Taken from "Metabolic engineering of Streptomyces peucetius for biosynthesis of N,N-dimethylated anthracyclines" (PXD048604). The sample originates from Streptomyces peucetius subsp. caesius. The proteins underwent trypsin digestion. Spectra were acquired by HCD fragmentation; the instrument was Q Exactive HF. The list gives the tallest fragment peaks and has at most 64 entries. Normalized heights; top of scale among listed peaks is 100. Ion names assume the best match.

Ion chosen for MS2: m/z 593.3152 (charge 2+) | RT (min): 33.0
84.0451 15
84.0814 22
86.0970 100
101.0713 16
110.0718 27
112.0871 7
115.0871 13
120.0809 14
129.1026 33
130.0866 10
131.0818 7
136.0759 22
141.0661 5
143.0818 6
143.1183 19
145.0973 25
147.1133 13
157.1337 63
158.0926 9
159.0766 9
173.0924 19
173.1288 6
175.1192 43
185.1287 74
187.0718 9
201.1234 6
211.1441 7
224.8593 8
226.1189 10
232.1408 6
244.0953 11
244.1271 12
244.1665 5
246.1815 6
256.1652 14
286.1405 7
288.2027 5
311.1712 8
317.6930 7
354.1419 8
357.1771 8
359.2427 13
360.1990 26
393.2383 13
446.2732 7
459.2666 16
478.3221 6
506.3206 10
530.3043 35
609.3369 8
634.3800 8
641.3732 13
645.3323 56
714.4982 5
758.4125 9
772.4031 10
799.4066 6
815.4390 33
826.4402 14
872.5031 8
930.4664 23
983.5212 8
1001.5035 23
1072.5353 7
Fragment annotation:
mz,ion
86.0970,imm L/I
112.0871,imm R-NH3
115.0871,AA-CO internal
143.0818,AA internal
157.1337,a2
158.0926,y1-NH3
159.0766,AD-CO internal
175.1192,y1
185.1287,b2
187.0718,AD internal
232.1408,y2
244.0953,ADG internal
256.1652,b3
286.1405,DGI internal
357.1771,ADGI internal
360.1990,y4
459.2666,y5
530.3043,y6
645.3323,y7
758.4125,y8
815.4390,y9
930.4664,y10
1001.5035,y11
1072.5353,y12
Proposed sequence: LAADGIDAVGAGR 99%
Mods: none
Chemical formula: C49H84N16O18
Calculated monoisotopic mass: 1184.6149 Da
Precursor mass error: +0.8 ppm
Intensity explained: 57%
Backbone bonds with an ion: 11 of 12
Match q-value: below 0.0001
Observed mass: 1184.616 Da
Residues whose order the peaks leave open: G10-A11